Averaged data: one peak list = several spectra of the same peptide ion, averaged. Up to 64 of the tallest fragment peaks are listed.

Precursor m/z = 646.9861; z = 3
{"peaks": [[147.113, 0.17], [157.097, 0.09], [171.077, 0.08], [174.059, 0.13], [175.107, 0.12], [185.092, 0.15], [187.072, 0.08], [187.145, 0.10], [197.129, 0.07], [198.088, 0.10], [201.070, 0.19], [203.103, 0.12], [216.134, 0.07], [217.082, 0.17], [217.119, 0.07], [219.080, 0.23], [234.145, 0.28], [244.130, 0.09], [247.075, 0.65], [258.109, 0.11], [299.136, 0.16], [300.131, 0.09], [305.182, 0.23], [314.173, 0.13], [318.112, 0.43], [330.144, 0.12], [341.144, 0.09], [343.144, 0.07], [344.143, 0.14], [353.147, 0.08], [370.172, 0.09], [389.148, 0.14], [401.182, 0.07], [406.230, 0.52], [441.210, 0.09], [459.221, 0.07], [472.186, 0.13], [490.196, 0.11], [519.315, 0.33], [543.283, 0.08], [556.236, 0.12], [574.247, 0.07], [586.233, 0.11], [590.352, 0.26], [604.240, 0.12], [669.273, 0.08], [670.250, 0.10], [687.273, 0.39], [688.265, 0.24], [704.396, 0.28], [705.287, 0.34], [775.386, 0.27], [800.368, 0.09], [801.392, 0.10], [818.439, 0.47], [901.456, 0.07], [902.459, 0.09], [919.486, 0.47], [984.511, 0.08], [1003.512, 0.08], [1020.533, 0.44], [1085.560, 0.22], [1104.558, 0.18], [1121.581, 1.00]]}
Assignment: MDAATNTITTTNNALTASK
Posterior probability: 0.99
Modifications: none; Calculated monoisotopic mass: 1937.9364 Da; Backbone bonds with an ion: 17 of 18; Order taken from the database: M1-D2
Assignments:
147.113	y1
175.107	int. TT-CO
185.092	int. TT-H2O
187.072	int. DA
203.103	int. TT
216.134	y2-H2O
217.119	y2-NH3
219.080	a2
234.145	y2
244.130	int. AAT
247.075	b2
258.109	int. DAA
300.131	int. NNA
305.182	y3
318.112	b3
330.144	int. TNN
389.148	b4
401.182	int. TNNA
406.230	y4
472.186	b5-H2O
490.196	b5
519.315	y5
586.233	b6-H2O
590.352	y6
604.240	b6
687.273	b7-H2O
688.265	b7-NH3
704.396	y7
705.287	b7
800.368	b8-H2O
818.439	y8
902.459	y9-NH3
919.486	y9
1003.512	y10-NH3
1020.533	y10
1104.558	y11-NH3
1121.581	y11

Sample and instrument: This one is from Escherichia coli. Fragmentation type: HCD.